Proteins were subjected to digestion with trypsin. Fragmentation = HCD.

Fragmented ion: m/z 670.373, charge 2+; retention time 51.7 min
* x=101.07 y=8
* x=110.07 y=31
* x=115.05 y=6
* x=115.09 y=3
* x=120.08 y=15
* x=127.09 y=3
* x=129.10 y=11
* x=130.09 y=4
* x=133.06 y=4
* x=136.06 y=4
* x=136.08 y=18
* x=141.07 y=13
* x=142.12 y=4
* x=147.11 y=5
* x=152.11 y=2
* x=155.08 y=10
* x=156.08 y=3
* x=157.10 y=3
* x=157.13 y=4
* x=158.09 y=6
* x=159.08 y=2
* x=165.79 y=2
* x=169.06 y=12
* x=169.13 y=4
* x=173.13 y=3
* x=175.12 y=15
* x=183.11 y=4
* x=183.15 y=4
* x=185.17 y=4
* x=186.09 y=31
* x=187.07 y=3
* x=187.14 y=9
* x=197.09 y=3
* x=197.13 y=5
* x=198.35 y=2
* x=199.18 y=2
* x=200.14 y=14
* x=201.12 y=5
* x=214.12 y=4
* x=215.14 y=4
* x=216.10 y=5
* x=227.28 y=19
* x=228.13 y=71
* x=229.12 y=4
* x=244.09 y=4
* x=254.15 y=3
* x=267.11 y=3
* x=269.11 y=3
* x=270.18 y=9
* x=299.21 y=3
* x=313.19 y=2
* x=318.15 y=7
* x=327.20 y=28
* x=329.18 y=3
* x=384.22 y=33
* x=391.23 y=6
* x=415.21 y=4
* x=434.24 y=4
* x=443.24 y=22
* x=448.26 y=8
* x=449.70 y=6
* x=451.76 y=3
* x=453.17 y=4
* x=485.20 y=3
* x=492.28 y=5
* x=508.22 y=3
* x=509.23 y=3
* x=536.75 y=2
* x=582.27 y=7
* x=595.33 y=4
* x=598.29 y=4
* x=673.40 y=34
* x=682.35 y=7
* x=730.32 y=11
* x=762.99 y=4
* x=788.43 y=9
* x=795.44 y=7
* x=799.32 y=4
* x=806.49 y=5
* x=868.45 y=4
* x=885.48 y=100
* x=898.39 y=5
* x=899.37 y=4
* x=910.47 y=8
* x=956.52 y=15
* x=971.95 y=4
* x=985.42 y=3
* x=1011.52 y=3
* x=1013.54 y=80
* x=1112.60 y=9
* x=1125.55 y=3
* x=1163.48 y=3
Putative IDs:
- [+43.0058]-ALVGAPDGSQIIR (good, 90%)
Calculated monoisotopic mass: 1338.7256 Da
Explained intensity: 56%
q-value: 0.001
Precursor neutral mass: 1338.731 Da
Order taken from the database: G8-I12
What each peak is:
175.12,y1
673.40,y6
788.43,y7
885.48,y8
443.24,y8++
956.52,y9
1013.54,y10
1112.60,y11
115.05,b1
228.13,b2
327.20,b3
384.22,b4
158.09,y1-NH3
868.45,y8-NH3
434.24,y8-H2O++
200.14,a2
299.21,a3
129.10,internal VG-CO
157.10,internal VG
216.10,internal SQ
270.18,internal LVG
329.18,internal SQI
485.20,internal PDGSQ
598.29,internal PDGSQI
101.07,immonium Q